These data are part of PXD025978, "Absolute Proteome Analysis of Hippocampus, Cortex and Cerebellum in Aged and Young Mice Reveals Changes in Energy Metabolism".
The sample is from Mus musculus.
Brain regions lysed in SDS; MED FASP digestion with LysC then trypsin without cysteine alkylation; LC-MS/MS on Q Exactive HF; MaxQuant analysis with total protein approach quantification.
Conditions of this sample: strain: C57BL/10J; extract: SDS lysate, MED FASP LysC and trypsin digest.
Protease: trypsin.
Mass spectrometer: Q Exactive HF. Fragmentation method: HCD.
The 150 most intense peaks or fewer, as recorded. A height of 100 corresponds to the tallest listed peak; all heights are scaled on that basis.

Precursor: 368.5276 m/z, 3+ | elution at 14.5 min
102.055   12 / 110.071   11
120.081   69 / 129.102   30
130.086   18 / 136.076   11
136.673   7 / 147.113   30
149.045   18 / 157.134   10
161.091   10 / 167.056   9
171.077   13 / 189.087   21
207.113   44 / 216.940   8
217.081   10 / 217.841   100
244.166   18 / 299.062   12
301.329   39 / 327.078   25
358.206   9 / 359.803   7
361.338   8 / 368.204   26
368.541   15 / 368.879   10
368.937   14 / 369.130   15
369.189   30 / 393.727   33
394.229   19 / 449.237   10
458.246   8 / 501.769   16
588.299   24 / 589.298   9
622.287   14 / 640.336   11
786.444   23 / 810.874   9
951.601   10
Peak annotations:
| m/z | ion |
|---|---|
| 147.11 | y1 |
| 786.44 | y7 |
| 393.73 | y7(2+) |
| 458.25 | y8(2+) |
| 501.77 | y9(2+) |
| 189.09 | b2 |
| 129.10 | y1-H2O |
| 130.09 | y1-NH3 |
| 449.24 | y8-H2O(2+) |
| 171.08 | b2-H2O |
| 161.09 | a2 |
| 640.34 | internal PSREGL |
| 102.06 | immonium E |
| 394.23 | y7(2+)+i |
Best match: TSEPSREGLK
Estimated confidence: 90%
Other possibilities: nothing close
Mods: none; Monoisotopic mass: 1102.5619 Da; Cleavages seen: 4 of 9; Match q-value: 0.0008; Source protein: Soluble lamin-associated protein of 75 kDa (Fam169a, Q5XG69); Protein positions: 96-105; Species: Mus musculus; Stretches of unproven order: P4-L9